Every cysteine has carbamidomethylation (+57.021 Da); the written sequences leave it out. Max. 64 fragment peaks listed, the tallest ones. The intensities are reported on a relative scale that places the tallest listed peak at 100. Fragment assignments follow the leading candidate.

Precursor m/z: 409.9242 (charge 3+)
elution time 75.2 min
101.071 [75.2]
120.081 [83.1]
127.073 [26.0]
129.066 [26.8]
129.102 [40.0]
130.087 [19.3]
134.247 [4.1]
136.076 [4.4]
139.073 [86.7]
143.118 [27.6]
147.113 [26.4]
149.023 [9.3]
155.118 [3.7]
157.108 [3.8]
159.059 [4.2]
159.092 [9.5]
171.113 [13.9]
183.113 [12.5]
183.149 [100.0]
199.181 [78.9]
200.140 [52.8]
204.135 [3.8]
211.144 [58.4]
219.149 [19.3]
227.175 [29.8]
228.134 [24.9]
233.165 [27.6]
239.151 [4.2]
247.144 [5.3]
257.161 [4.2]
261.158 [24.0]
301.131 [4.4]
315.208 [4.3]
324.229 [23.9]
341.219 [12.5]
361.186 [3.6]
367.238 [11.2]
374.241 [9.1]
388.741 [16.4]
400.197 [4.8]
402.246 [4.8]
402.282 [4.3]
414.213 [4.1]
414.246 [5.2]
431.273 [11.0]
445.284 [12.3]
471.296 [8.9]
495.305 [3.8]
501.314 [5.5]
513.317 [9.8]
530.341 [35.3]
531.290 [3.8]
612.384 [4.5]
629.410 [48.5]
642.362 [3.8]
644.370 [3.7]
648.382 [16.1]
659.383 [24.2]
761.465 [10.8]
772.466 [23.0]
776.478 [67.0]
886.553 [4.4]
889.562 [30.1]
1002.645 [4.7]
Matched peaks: 101.071 a2 | 120.081 imm(F) | 129.066 b2 | 129.102 y1-H2O | 130.087 y1-NH3 | 147.113 y1 | 257.161 y4-NH3^2 | 315.208 y5^2 | 324.229 internal-PLL | 367.238 y9^3 | 388.741 y6^2 | 414.246 y3-NH3 | 431.273 y3 | 445.284 y7^2 | 471.296 internal-PLLF | 513.317 y4-NH3 | 530.341 y4 | 612.384 y5-NH3 | 629.410 y5 | 776.478 y6 | 889.562 y7 | 1002.645 y8
Match: GAPLLFVVRQK - 99%
Monoisotopic mass: 1226.7499 Da
Precursor mass error: +0.7 ppm
Matched intensity: 42%
Backbone bonds with an ion: 8 of 10
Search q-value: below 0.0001

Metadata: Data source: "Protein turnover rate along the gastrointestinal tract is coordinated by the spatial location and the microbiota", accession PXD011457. The sample derives from Mus musculus. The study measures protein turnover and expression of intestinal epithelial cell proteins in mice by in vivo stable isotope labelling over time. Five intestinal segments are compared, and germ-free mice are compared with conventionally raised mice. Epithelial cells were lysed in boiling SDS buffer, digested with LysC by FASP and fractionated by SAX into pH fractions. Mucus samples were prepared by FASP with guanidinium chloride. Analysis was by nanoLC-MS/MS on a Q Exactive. Recorded for this sample: fraction: SAX fraction pH 11. Fragmentation technique: HCD.